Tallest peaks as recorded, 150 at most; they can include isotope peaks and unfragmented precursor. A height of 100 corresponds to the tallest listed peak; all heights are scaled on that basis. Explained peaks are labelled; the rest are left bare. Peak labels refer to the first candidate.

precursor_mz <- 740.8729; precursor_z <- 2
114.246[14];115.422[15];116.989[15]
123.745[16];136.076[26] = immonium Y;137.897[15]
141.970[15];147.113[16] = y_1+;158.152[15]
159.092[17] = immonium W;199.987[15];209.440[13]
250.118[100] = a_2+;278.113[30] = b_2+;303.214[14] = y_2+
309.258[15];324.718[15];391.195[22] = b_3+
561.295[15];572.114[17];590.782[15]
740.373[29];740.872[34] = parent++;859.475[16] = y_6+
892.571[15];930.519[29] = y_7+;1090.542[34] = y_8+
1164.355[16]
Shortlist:
1. NYIC(cam)AWELQRK [secure]
PTMs: carbamidomethylation on C4; Calculated monoisotopic mass: 1479.7293 Da; Cleavages seen: 6 of 10; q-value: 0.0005; Protein match: WD repeat-containing protein 18 (Wdr18, Q4VBE8); Position in protein: 60-70; Organism: Mus musculus; Neutral mass: 1479.731 Da

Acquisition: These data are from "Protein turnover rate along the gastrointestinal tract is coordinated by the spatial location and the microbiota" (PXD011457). The sample was sourced from Mus musculus. Conditions of this sample: fraction: SAX fraction pH 11. The protein sample was treated with trypsin for digestion. The spectra were recorded with HCD fragmentation.